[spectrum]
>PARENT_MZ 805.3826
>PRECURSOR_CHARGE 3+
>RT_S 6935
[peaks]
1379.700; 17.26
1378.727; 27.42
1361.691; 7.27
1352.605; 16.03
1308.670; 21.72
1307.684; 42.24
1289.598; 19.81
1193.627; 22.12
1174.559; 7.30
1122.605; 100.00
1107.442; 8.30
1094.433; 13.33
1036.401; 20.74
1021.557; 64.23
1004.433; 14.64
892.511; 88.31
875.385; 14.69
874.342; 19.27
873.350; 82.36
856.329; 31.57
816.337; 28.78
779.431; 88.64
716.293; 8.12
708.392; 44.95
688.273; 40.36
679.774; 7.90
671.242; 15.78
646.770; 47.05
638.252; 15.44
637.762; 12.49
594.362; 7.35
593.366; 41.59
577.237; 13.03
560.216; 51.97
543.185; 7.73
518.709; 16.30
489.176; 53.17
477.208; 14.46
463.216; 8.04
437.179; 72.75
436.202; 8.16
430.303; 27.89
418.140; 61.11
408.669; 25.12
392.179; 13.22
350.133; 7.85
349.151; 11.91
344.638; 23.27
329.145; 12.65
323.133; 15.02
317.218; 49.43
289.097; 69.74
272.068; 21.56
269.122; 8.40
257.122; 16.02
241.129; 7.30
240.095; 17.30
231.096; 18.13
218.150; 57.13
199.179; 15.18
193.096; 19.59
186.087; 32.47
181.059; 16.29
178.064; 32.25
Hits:
#1 C(+57.02)QEAAQQGYANATELADYLVAK, probability 0.99
Chemical formula: C103H160N28O37S; Bonds covered: 18 of 21; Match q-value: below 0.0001; From protein: Argininosuccinate lyase (argH, Q8X730); Residues: 356-377; Species: Escherichia coli
Matched peaks:
int QG: 186.087
y2: 218.150
int TE: 231.096
b2-NH3: 272.068
b2: 289.097
y3: 317.218
int QEA: 329.145
int QGY: 349.151
int ADY: 350.133
int DYL: 392.179
b3: 418.140
y4: 430.303
int LADY: 463.216
int QQGY: 477.208
b4: 489.176
b5-NH3: 543.185
b5: 560.216
y5: 593.366
b6-NH3: 671.242
b6: 688.273
y6: 708.392
y7: 779.431
b7: 816.337
b8-NH3: 856.329
b8: 873.350
y8: 892.511
y9: 1021.557
b10: 1107.442
y10: 1122.605
y12: 1307.684
y13-NH3: 1361.691
y13: 1378.727

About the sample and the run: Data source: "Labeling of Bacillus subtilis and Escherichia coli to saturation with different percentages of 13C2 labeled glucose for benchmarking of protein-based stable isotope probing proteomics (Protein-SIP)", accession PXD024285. Species listed for the study: Escherichia coli and Bacillus subtilis subsp. subtilis 6051-HGW. Recorded for this sample: strain: K12; material: cells; medium: M9 minimal medium with glucose; treatment: glucose-2-13C labeling; dose: 0% 13C2 glucose (natural abundance). Digestion of the proteins employed trypsin. Data were collected with HCD fragmentation on Q Exactive Plus.